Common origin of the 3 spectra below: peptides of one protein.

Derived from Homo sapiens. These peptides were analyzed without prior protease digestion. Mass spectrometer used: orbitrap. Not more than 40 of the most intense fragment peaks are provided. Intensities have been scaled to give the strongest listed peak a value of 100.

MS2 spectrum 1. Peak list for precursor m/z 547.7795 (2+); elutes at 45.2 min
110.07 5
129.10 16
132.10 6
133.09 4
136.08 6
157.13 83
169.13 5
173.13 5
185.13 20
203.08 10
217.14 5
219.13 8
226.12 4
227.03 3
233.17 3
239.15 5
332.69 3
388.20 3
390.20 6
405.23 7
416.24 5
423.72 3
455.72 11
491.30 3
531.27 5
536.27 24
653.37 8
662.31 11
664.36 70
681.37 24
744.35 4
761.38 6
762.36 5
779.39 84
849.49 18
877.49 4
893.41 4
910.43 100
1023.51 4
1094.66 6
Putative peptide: AIMDKMRVM
Match probability: 99%
Fragment matches: 405.23 [y3]; 536.27 [y4]; 664.36 [y5]; 332.69 [y5++]; 779.39 [y6]; 390.20 [y6++]; 910.43 [y7]; 455.72 [y7++]; 1023.51 [y8]; 185.13 [b2]; 423.72 [b7++]; 388.20 [y3-NH3]; 761.38 [y6-H2O]; 762.36 [y6-NH3]; 893.41 [y7-NH3]; 157.13 [a2]; 416.24 [int. KMR]; 531.27 [int. DKMR]

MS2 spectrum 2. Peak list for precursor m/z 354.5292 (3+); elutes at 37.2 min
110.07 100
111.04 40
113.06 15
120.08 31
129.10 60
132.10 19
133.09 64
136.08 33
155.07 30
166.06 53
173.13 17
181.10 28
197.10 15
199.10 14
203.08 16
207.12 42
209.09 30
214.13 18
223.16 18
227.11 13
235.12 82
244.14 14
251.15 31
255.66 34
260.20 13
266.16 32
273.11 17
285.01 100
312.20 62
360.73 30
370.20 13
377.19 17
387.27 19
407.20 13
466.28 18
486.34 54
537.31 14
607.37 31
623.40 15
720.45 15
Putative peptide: EPDPHVVRI
Match probability: 99%
Fragment matches: 132.10 [y1]; 387.27 [y3]; 486.34 [y4]; 623.40 [y5]; 312.20 [y5++]; 720.45 [y6]; 360.73 [y6++]; 209.09 [b2-H2O]; 110.07 [imm. H]

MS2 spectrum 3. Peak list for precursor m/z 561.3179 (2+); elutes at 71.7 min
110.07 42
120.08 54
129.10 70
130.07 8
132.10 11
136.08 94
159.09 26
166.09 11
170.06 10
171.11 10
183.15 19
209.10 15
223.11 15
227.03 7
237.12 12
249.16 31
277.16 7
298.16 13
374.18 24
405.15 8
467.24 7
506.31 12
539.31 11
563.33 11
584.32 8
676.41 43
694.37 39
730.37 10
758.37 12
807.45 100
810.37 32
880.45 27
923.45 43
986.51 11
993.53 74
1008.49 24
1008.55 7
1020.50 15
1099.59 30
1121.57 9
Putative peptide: KWMGIAFRI
Match probability: 99%
Fragment matches: 132.10 [y1]; 506.31 [y4]; 676.41 [y6]; 807.45 [y7]; 993.53 [y8]; 298.16 [b2-NH3]; 120.08 [imm. F]; 159.09 [imm. W]

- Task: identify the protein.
  Heterogeneous nuclear ribonucleoprotein U-like protein 1 (HNRNPUL1, Q9BUJ2).

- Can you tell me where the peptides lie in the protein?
  EPDPHVVRI (276-284), KWMGIAFRI (350-358), AIMDKMRVM (457-465).

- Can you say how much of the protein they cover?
  27 of 856 amino acid residues (3%).